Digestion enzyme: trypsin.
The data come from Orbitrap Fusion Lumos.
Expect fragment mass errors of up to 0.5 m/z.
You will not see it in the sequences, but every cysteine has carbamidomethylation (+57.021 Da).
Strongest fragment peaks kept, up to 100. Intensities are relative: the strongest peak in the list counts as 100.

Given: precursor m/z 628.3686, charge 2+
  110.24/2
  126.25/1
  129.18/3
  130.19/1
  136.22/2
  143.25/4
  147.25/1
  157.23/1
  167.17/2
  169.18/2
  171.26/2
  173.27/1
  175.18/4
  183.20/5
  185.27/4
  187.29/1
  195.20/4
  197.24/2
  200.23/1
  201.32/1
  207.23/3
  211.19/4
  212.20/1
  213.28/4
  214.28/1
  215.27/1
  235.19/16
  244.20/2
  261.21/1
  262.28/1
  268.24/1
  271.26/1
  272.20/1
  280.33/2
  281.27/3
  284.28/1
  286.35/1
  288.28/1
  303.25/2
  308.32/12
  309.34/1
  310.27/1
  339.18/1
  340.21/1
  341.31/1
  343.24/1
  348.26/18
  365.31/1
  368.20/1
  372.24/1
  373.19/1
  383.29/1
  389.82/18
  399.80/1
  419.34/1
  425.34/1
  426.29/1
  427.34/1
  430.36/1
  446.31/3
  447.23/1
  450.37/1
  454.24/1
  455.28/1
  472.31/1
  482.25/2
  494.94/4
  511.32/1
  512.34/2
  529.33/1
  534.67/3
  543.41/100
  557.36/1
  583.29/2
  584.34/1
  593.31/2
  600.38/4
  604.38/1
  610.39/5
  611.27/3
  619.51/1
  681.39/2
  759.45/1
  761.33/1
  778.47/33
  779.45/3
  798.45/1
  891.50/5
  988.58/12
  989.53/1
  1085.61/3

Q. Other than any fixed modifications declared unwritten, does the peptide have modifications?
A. None to report.

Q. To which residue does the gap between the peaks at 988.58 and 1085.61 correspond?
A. The step is 97.03; proline (P) has residue mass 97.05 and matches it.

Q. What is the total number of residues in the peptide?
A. 13 amino acid residues.

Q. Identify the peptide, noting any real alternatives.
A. GIPPLPAGGAHIR
Certainty: confident, 99%

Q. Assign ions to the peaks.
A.
ion	m/z
y1+ +R	175.18
y6+	610.39
y7+ +A	681.39
y8+ +P	778.47
y8++	389.82
y9+ +L	891.50
y9++	446.31
y10+ +P	988.58
y10++	494.94
y11+ +P	1085.61
y11++	543.41
b4-NH3+	348.26
a2+	143.25
y8+ isotope	779.45
y10+ isotope	989.53

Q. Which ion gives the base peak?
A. The annotation at m/z 543.41 is y11++, which stands for the last 11 residues (PPLPAGGAHIR), charge 2+.